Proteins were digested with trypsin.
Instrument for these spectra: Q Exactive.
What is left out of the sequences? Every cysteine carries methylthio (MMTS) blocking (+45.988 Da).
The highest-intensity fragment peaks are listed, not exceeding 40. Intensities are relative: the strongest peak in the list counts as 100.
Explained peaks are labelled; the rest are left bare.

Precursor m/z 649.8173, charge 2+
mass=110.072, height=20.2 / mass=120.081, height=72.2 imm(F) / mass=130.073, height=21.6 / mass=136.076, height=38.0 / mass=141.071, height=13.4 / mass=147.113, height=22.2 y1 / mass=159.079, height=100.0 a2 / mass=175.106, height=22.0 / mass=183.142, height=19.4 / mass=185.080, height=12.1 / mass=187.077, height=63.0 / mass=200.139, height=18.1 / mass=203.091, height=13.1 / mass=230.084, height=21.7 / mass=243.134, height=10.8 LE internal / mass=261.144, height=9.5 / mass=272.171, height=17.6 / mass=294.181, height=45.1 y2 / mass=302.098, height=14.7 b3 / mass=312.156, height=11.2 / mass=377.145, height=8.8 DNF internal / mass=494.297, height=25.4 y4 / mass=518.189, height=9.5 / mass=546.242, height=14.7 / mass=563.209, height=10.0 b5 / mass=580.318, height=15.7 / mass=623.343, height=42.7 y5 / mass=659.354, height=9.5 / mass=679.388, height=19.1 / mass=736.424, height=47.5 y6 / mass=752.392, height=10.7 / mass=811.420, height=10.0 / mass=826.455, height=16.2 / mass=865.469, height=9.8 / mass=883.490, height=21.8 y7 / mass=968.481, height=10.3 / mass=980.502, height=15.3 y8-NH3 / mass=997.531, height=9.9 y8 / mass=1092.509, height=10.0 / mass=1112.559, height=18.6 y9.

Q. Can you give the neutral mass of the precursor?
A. M = (m/z − 1.00728) × 2 = 1297.620 Da.

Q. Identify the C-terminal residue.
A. Lysine (K).

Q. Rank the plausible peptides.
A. DADNFLESIFK
Match confidence: 99%
Other possibilities: none close